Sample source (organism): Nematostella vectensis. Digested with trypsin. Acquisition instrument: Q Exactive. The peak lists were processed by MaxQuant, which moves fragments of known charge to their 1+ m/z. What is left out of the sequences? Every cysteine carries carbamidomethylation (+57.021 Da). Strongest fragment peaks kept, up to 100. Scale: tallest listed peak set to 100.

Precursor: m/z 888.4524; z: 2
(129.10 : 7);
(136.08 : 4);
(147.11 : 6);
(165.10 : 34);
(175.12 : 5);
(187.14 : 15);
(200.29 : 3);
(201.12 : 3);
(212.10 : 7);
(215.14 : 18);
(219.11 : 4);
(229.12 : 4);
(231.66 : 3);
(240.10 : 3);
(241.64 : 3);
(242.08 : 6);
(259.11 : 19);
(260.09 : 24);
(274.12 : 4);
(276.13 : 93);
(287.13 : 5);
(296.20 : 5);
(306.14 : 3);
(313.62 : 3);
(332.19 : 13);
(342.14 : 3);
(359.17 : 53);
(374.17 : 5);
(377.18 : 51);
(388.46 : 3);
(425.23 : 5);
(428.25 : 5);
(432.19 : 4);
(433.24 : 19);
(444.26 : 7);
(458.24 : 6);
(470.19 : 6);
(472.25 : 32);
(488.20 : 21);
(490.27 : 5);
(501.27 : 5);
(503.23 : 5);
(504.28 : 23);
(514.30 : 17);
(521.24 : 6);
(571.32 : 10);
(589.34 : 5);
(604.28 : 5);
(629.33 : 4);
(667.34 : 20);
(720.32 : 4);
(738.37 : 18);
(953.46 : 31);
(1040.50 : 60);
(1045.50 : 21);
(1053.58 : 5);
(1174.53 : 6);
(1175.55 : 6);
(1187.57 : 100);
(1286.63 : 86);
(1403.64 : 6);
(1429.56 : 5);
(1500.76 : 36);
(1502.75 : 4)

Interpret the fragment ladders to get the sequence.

Taking the precursor at m/z 888.4524 with its charge of 2+, we get a neutral mass of 1774.890 Da.

y ions: C-terminus first, starting mass water plus a proton (19.018):
y1 147.11: +128.09 = K
y3 332.19: +185.08 = maybe A + N, or G + Q; order not shown
y4 433.24: +101.05 = T
y5 504.28: +71.04 = A
y6 667.34: +163.06 = Y
y7 738.37: +71.03 = A
y9 953.46: +215.09 = maybe N + T, or Q + S; order not shown
y10 1040.50: +87.04 = S
y11 1187.57: +147.07 = F
y12 1286.63: +99.06 = V
y14 1500.76: +214.13 = maybe L/I + T; order not shown
Spacing between the final y ion and MH+: 275.14 = maybe F + Q, or K + M(+15.99); order not shown

b-ion series, N-terminus onward, starting at 1.007 (a proton):
b2 276.13: +275.12 = maybe F + Q, or K + M(+15.99); order not shown
b3 377.18: +101.05 = T
b4 490.27: +113.09 = L/I
b5 589.34: +99.07 = V

Sequence with mass gaps: <275.12>TLVFS<215.09>AYAT<185.08>K. Leu and Ile weigh the same, so both are written L.

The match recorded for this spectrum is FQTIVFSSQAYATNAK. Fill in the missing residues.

275.12: FQ, 275.127 by calculation
215.09: SQ, 215.091 by calculation
185.08: NA, 185.080 by calculation
Peptide mass: 1774.889 Da (calculated).

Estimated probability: 99%
Peak labels:
y11 1187.57
b2 276.13
y12 1286.63
y10 1040.50
b3-H2O 359.17
b3 377.18
y14 1500.76
b4-H2O 472.25
y9 953.46
y5 504.28
y6 667.34
b2-NH3 259.11
y4 433.24
internal TI 215.14
y7 738.37
internal TI-CO 187.14
y3 332.19
b5-H2O 571.32
y1-H2O 129.10
y1 147.11
b5 589.34
b4 490.27
internal SSQA 374.17
internal SQA 287.13
immonium Y 136.08
y2-NH3 201.12
internal AYA 306.14